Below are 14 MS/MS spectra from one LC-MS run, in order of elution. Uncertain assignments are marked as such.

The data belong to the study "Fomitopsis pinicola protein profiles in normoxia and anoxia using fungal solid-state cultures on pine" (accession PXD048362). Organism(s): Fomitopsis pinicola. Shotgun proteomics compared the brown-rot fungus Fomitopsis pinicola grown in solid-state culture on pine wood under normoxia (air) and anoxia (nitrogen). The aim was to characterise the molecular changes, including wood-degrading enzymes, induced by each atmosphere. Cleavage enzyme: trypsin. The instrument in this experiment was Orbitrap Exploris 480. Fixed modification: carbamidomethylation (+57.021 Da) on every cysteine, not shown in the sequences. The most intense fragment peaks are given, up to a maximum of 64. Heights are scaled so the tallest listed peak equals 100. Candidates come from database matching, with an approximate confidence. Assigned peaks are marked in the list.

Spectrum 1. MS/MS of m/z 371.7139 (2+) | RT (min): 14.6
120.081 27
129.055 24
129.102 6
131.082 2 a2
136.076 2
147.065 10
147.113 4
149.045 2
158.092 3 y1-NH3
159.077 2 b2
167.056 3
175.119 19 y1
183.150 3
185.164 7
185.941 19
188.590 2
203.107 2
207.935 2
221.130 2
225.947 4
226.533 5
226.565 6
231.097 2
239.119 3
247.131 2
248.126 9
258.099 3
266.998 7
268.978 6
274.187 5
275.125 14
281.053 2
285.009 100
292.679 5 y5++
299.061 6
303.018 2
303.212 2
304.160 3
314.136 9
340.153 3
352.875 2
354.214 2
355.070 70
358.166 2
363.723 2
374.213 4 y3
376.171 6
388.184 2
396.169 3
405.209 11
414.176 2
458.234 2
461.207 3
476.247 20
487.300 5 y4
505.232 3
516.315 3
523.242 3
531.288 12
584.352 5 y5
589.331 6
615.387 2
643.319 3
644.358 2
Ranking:
* GTPLQAR, probability 0.85
Error: -0.1 ppm
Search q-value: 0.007
Apparently also in the isolation window: HHTFLATER [z=3] - b2 275.125, y2 304.160, b3 376.171, y3 405.209, y4 476.247, b4 523.242, y5 589.331

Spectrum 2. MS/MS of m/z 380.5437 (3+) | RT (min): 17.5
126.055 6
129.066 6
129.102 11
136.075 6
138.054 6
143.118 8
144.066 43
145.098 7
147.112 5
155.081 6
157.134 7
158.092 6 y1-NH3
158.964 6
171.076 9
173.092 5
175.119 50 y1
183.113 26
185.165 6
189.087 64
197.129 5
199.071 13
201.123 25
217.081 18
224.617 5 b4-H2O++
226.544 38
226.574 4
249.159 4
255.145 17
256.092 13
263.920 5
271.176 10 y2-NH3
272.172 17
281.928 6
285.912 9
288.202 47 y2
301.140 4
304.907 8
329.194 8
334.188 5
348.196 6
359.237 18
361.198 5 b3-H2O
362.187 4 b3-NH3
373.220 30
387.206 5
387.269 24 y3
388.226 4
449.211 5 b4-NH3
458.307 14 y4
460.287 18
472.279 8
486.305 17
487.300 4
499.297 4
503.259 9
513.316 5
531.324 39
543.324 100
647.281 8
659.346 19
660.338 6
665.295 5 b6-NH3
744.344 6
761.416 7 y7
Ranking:
* QLHSESAVLR, probability 0.99
Error: -0.2 ppm
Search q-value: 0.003

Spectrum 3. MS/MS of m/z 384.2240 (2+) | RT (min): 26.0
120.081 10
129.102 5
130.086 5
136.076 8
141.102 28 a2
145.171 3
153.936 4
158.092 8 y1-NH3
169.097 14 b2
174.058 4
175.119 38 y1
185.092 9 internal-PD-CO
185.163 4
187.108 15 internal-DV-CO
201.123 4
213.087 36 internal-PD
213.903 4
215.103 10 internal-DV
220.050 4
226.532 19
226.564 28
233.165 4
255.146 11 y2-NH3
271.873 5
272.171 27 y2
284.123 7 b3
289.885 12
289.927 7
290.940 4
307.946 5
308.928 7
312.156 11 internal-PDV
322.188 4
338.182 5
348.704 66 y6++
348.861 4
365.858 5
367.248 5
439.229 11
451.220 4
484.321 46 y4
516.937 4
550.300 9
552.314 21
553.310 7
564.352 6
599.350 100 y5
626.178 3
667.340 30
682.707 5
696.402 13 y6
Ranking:
* APDVIPR, probability 0.95
Error: -0.4 ppm
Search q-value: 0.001

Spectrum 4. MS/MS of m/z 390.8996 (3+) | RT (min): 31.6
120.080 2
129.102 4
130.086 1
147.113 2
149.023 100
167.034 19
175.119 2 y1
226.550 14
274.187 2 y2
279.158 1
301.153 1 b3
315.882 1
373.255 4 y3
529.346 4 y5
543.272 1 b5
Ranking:
* GKDLEVGVVVR, probability 0.90
Error: +0.1 ppm
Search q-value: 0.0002

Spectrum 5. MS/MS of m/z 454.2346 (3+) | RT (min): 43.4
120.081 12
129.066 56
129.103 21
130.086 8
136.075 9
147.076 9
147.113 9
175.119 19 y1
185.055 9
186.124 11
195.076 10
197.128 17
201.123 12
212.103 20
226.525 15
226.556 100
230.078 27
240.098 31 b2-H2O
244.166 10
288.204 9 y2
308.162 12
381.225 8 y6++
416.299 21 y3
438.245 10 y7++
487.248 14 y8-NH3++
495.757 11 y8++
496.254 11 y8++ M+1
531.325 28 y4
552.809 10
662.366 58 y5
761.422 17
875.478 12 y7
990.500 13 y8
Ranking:
* EQIDNVMDKIR, probability 0.99
Error: +0.2 ppm
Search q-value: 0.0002

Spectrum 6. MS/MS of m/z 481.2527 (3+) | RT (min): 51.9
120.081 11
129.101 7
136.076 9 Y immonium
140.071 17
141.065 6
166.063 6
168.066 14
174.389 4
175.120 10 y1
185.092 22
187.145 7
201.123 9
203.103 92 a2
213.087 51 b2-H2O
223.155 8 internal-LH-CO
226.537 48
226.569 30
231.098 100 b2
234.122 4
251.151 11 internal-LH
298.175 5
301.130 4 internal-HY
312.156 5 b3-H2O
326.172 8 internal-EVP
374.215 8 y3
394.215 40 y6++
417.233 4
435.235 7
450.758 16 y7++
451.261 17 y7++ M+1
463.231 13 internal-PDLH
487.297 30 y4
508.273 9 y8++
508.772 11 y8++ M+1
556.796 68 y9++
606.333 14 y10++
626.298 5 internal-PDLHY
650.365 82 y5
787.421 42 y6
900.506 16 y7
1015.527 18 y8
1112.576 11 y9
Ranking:
* TEVPDLHYLQAR, probability 0.99
Error: +0.1 ppm
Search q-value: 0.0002

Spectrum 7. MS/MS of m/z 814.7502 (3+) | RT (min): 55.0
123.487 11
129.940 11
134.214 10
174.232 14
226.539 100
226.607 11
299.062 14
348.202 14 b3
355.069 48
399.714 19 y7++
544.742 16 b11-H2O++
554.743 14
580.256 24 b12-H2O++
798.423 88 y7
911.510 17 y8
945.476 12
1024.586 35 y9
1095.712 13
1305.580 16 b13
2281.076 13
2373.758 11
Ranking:
* HPIPGTDDADSAQIIIPQNQVGR, probability 0.60

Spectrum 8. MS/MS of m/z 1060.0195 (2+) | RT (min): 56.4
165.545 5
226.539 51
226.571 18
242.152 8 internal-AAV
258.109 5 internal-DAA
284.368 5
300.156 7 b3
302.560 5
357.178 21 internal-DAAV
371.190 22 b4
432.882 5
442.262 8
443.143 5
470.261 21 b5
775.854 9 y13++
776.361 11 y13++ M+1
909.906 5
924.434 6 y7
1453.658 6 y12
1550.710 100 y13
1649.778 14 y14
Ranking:
* LDAAVVPANNTEITENEYR, probability 0.90
Error: +0.7 ppm
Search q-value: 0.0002

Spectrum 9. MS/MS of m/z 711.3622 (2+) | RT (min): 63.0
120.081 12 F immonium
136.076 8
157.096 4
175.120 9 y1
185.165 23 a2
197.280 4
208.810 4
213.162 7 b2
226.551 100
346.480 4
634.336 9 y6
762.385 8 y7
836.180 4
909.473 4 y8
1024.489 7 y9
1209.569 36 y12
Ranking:
* VIGGADFQASFGPR, probability 0.90
Error: -0.0 ppm
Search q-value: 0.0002

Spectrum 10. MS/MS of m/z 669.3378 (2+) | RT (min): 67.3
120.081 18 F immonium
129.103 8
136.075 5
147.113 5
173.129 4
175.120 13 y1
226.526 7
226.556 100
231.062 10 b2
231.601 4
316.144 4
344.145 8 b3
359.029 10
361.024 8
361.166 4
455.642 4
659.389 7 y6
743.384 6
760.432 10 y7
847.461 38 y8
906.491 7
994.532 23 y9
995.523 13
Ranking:
* DDLFSTNASVIR, probability 0.99
Error: -0.9 ppm
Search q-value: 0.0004

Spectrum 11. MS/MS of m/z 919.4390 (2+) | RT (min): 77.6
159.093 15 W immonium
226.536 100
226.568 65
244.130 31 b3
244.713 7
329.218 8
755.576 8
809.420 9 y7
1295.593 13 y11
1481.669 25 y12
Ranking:
* TAAIWNENEFSALESR, probability 0.90
Error: -0.4 ppm
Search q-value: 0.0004

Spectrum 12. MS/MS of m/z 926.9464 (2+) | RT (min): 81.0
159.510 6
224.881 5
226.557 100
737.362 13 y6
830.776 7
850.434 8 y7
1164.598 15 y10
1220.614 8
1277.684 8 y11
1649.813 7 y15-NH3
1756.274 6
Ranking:
* DAASACLSNLLNSPTYR, probability 0.90
Error: -0.1 ppm
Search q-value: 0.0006

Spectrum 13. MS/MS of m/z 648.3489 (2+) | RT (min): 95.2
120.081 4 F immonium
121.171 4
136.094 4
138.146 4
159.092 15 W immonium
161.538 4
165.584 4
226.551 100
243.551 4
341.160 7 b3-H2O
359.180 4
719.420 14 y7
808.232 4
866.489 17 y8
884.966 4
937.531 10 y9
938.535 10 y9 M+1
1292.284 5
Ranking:
* ATWAFAGFVLGR, probability 0.90
Error: +0.8 ppm
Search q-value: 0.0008

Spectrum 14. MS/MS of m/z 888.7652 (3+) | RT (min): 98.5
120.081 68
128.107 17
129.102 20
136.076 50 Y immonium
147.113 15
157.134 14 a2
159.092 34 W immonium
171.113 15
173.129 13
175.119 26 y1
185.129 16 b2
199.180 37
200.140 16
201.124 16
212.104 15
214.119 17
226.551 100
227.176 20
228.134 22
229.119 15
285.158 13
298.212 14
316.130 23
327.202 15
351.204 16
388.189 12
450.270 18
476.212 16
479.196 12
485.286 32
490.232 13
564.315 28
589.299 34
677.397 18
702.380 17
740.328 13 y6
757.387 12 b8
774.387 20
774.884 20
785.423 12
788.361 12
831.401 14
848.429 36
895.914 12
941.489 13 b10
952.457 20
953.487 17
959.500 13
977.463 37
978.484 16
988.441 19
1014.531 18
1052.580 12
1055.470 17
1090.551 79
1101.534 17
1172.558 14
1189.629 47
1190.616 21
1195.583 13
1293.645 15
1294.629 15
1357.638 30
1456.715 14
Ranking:
* LASEADAVIAVVGLNADWETEGYDR, probability 0.60